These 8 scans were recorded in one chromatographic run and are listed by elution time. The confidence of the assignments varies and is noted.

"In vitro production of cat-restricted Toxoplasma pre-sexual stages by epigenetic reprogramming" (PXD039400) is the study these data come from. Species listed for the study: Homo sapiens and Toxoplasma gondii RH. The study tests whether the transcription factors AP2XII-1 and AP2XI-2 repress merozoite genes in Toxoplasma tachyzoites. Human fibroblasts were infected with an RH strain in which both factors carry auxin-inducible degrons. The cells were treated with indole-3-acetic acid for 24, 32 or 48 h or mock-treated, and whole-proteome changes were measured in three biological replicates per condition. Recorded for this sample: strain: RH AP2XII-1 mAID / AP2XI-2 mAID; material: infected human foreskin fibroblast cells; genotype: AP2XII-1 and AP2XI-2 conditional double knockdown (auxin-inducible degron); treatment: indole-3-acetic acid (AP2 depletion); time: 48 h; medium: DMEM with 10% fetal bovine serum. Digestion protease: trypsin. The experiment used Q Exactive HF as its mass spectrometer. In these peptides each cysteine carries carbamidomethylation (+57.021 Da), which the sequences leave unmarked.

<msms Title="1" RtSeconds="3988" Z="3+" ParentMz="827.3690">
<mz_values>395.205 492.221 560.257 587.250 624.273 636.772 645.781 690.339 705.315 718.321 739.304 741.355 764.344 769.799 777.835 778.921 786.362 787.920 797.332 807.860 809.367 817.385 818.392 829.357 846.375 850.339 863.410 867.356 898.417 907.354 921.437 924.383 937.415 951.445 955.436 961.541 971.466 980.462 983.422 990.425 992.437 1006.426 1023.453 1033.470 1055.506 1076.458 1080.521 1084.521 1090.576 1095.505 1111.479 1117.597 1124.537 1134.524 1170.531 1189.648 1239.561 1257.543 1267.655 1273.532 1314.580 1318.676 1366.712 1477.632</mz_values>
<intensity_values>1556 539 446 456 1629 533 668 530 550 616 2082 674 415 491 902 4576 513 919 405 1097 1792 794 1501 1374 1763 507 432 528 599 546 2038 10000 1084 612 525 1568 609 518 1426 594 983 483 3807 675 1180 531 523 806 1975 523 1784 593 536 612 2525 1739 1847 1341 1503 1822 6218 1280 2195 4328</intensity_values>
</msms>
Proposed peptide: QSFNQSTAHYGSFVGQDNDGYR with an M+2 precursor, 0.99
Measured neutral mass: 2479.085 Da (M+2 peak)
Marked peaks: {"y3": 395.205, "y5": 624.273, "y6": 739.304, "y7": 867.356, "y8": 924.383, "y9": 1023.453, "y10": 1170.531, "y11": 1257.543, "y12": 1314.580, "y13": 1477.632, "y14++": 807.860, "y17++": 937.415, "y4-H2O": 492.221, "y7-NH3": 850.339, "y8-NH3": 907.354, "y9-NH3": 1006.426, "y11-H2O": 1239.561, "y18-H2O++": 992.437, "b5-H2O": 587.250, "b8-H2O": 846.375, "b9-H2O": 983.422, "b12-H2O++": 645.781}

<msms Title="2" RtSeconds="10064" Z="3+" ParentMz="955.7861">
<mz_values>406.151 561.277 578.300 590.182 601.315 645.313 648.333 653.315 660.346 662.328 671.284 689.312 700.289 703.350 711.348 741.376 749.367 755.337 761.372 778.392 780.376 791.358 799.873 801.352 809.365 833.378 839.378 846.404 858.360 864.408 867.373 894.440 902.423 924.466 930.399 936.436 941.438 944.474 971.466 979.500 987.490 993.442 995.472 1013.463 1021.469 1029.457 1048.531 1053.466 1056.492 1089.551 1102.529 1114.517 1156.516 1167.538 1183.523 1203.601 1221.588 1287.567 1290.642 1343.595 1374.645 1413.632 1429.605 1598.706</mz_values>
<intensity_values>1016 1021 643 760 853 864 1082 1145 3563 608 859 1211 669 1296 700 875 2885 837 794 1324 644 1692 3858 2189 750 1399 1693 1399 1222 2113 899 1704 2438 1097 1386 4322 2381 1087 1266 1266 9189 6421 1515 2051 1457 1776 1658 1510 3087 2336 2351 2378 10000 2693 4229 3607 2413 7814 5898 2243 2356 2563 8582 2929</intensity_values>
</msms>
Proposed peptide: TVWVVHQGACTPVSWYEDTSAEDVK with an M+1 precursor, 0.90
Measured neutral mass: 2864.336 Da (M+1 peak)
Marked peaks: {"y5": 561.277, "y6": 648.333, "y7": 749.367, "y8": 864.408, "y9": 993.442, "y10": 1156.516, "y12": 1429.605, "b16++": 936.436, "b11-H2O": 1221.588, "b15-NH3++": 846.404}

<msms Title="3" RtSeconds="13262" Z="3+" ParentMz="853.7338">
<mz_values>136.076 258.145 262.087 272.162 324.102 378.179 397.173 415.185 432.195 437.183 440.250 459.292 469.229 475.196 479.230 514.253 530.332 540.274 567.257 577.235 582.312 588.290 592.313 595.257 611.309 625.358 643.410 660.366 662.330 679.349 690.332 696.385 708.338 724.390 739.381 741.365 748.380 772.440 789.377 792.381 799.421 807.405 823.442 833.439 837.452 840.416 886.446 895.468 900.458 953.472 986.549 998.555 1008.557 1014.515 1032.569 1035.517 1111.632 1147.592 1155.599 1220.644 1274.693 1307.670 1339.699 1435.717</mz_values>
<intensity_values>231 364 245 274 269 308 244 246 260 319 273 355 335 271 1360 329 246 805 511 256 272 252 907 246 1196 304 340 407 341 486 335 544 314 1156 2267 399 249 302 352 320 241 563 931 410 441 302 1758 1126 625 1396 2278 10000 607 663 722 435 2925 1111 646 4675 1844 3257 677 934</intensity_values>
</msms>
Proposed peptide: SGLLSLANSGPDTN[Deamidated]GCQFFITCAK, 0.75; else SGLLSLAN[Deamidated]SGPDTNGCQFFITCAK, 0.15
Measured neutral mass: 2558.180 Da
Marked peaks, taking the likeliest candidate: {"y3": 378.179, "y4": 479.230, "y5": 592.313, "y6": 739.381, "y7": 886.446, "y8": 1014.515, "b3": 258.145, "b5-H2O": 440.250}

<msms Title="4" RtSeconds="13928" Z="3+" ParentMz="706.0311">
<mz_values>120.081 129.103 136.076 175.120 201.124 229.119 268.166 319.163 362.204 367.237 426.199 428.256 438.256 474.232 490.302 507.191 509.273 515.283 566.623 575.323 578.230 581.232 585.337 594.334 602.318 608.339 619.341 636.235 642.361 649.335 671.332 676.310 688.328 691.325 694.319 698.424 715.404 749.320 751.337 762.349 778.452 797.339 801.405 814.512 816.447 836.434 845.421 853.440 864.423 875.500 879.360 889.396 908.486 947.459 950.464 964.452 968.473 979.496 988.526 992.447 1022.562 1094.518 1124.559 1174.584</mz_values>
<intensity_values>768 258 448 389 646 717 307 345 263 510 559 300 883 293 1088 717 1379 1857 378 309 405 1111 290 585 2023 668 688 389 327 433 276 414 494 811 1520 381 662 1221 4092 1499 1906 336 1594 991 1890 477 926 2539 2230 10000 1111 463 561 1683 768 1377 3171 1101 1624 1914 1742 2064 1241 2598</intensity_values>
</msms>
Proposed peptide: GHAEN[Deamidated]ALGITEFPGLVFQSK, 0.90
Measured neutral mass: 2115.071 Da
Marked peaks: {"y3": 362.204, "y4": 509.273, "y5": 608.339, "y7": 778.452, "y8": 875.500, "y8++": 438.256, "y9": 1022.562, "b6": 581.232, "b7": 694.319, "b8": 751.337, "b9": 864.423, "b11": 1094.518, "y1-H2O": 129.103, "b7-H2O": 676.310, "b10-H2O": 947.459, "b10-H2O++": 474.232, "internal PGL": 268.166, "internal PGLV": 367.237, "internal PGLVFQ": 642.361, "imm. F": 120.081}

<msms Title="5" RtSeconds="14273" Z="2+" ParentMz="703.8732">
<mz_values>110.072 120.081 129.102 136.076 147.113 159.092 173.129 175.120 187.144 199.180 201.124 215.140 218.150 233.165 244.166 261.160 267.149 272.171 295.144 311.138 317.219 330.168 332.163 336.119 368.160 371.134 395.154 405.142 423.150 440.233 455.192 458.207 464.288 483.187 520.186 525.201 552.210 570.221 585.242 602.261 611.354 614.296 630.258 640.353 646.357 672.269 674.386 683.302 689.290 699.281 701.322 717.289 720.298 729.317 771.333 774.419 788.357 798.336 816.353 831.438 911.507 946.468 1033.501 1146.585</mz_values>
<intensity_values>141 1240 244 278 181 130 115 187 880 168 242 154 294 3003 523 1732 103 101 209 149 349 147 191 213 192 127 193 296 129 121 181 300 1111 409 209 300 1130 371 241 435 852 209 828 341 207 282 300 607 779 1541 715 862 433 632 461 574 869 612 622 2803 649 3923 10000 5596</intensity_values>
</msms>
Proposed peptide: FLLSN[Deamidated]GYFFVAK, 0.99
Measured neutral mass: 1405.732 Da
Marked peaks: {"y1": 147.113, "y2": 218.150, "y3": 317.219, "y4": 464.288, "y5": 611.354, "y6": 774.419, "y7": 831.438, "y8": 946.468, "y9": 1033.501, "y10": 1146.585, "b2": 261.160, "y1-H2O": 129.102, "y2-NH3": 201.124, "a2": 233.165, "internal FF-CO": 267.149, "internal FF": 295.144, "internal YF": 311.138, "internal N[Deamidated]GY": 336.119, "internal GYF": 368.160, "internal SN[Deamidated]GY": 423.150, "internal YFF": 458.207, "internal N[Deamidated]GYF": 483.187, "imm. F": 120.081, "imm. Y": 136.076}

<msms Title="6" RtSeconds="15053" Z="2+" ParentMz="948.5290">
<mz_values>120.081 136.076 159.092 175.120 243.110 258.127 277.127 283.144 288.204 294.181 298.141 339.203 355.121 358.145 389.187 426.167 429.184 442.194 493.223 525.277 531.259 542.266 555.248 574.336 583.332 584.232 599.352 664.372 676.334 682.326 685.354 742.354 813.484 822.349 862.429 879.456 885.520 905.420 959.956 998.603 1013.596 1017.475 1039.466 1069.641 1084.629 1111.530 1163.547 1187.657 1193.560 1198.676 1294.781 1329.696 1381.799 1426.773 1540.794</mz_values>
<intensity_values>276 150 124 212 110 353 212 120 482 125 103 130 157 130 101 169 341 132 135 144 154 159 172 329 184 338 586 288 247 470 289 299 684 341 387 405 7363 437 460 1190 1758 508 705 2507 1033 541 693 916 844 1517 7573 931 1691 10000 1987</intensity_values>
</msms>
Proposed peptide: LLQNPMEALPTLSALQR with an M+1 precursor, 0.98
Measured neutral mass: 1895.043 Da (M+1 peak)
Marked peaks: {"y1": 175.120, "y5": 574.336, "y8": 885.520, "y9": 998.603, "y10": 1069.641, "y11": 1198.676, "y13": 1426.773, "b8-H2O": 879.456, "internal QN": 243.110, "internal PME": 358.145, "internal PMEA": 429.184, "internal PMEAL": 542.266}

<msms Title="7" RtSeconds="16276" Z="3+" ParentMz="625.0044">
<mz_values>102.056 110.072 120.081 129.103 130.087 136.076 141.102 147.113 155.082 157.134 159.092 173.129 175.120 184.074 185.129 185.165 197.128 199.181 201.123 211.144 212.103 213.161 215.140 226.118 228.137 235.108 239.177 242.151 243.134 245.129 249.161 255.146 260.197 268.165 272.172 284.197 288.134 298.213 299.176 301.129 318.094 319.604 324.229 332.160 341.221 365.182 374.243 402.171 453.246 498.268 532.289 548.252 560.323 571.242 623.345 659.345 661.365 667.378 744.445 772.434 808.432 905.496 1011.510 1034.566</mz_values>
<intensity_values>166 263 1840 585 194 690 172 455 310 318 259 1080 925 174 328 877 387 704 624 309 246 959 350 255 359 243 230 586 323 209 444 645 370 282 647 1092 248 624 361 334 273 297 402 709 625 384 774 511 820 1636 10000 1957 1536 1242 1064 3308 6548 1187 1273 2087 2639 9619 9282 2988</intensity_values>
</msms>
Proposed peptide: VLALGPVSDDPFTWNLK with an M+1 precursor, 0.99
Measured neutral mass: 1871.991 Da (M+1 peak)
Marked peaks: {"y1": 147.113, "y2": 260.197, "y3": 374.243, "y4": 560.323, "y5": 661.365, "y6": 808.432, "y7": 905.496, "y7++": 453.246, "b2": 213.161, "b3": 284.197, "y1-H2O": 129.103, "y1-NH3": 130.087, "a2": 185.165, "internal ALG": 242.151, "internal LGP": 268.165, "internal LAL": 298.213, "internal SDD": 318.094, "imm. F": 120.081, "imm. W": 159.092}

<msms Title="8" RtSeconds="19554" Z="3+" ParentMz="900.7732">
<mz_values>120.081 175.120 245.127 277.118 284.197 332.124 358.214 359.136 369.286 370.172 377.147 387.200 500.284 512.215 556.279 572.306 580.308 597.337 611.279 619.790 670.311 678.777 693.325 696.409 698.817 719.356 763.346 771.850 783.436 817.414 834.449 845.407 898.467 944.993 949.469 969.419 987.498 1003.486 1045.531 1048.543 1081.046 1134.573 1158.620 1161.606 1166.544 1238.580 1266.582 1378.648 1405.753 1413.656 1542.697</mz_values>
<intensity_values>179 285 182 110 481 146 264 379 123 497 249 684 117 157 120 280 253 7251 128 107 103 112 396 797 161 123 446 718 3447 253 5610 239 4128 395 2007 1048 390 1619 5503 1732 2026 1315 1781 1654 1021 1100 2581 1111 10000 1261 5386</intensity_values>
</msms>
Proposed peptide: ASW[Dioxidation]YGTDRPSLFELFDSVPLPDR, 0.85
Measured neutral mass: 2699.298 Da
Marked peaks: {"y1": 175.120, "y3": 387.200, "y4": 500.284, "y5": 597.337, "y6": 696.409, "y7": 783.436, "y8": 898.467, "y9": 1045.531, "y10": 1158.620, "y19++": 1081.046, "b3": 377.147, "b8": 969.419, "b11": 1266.582, "b12": 1413.656, "b13": 1542.697, "b13++": 771.850, "y3-NH3": 370.172, "y5-NH3": 580.308, "b3-H2O": 359.136, "b12-NH3++": 698.817, "a11": 1238.580, "internal FE": 277.118, "imm. F": 120.081}